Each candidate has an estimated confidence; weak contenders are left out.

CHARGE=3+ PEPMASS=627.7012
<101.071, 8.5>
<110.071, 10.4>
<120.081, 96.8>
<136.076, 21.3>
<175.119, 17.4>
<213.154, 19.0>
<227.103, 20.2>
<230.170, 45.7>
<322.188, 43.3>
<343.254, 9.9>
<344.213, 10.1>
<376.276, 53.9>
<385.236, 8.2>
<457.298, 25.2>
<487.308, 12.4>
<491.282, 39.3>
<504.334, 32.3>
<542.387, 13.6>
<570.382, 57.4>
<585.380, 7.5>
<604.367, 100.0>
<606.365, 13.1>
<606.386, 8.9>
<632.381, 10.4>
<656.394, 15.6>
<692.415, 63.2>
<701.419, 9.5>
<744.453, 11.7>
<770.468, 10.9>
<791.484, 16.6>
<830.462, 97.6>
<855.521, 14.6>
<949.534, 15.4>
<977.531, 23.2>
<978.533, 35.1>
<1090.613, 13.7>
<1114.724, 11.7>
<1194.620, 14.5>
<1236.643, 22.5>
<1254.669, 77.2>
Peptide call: [+229.1629]-NFLPEFLVSTQK[+229.1629]
Match probability: 99%
Other contenders: none
Matched intensity: 58%
Backbone bonds with an ion: 10 of 11
Species: Homo sapiens
Residues the ladder does not order: S9-T10
Annotated peaks:
<101.071, 8.5> = imm Q
<110.071, 10.4> = unassigned
<120.081, 96.8> = imm F
<136.076, 21.3> = unassigned
<175.119, 17.4> = unassigned
<213.154, 19.0> = unassigned
<227.103, 20.2> = int PE
<230.170, 45.7> = intact tag
<322.188, 43.3> = unassigned
<343.254, 9.9> = unassigned
<344.213, 10.1> = b1
<376.276, 53.9> = y1
<385.236, 8.2> = unassigned
<457.298, 25.2> = unassigned
<487.308, 12.4> = y2-NH3
<491.282, 39.3> = b2
<504.334, 32.3> = y2
<542.387, 13.6> = unassigned
<570.382, 57.4> = unassigned
<585.380, 7.5> = unassigned
<604.367, 100.0> = b3
<606.365, 13.1> = unassigned
<606.386, 8.9> = unassigned
<632.381, 10.4> = unassigned
<656.394, 15.6> = unassigned
<692.415, 63.2> = y4
<701.419, 9.5> = b4
<744.453, 11.7> = unassigned
<770.468, 10.9> = unassigned
<791.484, 16.6> = y5
<830.462, 97.6> = b5
<855.521, 14.6> = unassigned
<949.534, 15.4> = a6
<977.531, 23.2> = b6
<978.533, 35.1> = unassigned
<1090.613, 13.7> = b7
<1114.724, 11.7> = unassigned
<1194.620, 14.5> = unassigned
<1236.643, 22.5> = unassigned
<1254.669, 77.2> = unassigned

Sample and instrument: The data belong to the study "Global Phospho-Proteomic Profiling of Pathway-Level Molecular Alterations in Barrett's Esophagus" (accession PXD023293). The sample material stems from Homo sapiens. Sample conditions: material: esophageal biopsy; multiplexed: Barrett's esophagus, paired adjacent normal and non-Barrett's control biopsies. Enzyme used for proteolysis: trypsin. Recorded on Q Exactive HF-X. Charge deconvolution was applied to those fragments whose charge was readable.